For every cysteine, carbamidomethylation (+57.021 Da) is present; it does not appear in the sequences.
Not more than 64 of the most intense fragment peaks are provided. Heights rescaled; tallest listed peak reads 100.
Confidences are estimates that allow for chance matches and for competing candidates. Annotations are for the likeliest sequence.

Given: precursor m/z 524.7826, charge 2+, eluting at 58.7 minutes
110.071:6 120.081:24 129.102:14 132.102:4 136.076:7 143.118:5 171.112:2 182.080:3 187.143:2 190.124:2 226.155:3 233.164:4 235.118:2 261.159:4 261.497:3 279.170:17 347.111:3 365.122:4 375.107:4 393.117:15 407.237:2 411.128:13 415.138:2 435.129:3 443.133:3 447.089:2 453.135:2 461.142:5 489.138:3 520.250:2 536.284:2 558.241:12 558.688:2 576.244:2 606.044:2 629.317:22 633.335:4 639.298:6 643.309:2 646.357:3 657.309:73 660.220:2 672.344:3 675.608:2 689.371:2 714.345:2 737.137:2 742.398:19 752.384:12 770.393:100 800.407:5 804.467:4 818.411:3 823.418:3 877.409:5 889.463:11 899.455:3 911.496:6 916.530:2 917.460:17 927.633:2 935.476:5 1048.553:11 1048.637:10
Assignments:
- y1 +L, 132.102
- y2 +F, 279.170
- y8, 911.496
- b2 +HP, 235.118
- b5 +EHG, 558.241
- b6 +V, 657.309
- b7 +L, 770.393
- b8 +F, 917.460
- y2-H2O, 261.159
- b6-H2O, 639.298
- b7-H2O, 752.384
- b8-H2O, 899.455
- a6, 629.317
- a7, 742.398
- a8, 889.463
- p, 1048.553
- HGVL internal, 407.237
- PEHGV internal, 520.250
- PEHGVL internal, 633.335
- immonium H, 110.071
- immonium F, 120.081
Sequences that fit:
1. HPEHGVLFL 0.99
Modifications: none; Elemental formula: C50H73N13O12; Theoretical neutral mass: 1047.5502 Da; Error: +0.5 ppm; Bond coverage: 6 of 8; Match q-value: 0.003; Protein's organism: Homo sapiens; Precursor neutral mass: 1047.551 Da

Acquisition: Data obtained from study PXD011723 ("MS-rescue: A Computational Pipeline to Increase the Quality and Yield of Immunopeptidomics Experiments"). The sample comes from Homo sapiens. Detergent lysis, W6/32 anti-HLA class I immunoprecipitation, acid elution, reversed-phase prefractionation pooled into two fractions (odd/even), nano-UPLC-MS/MS on Orbitrap Fusion Lumos, unspecific cleavage, label-free. Undigested sample; no protease applied. Source instrument: Orbitrap Fusion Lumos.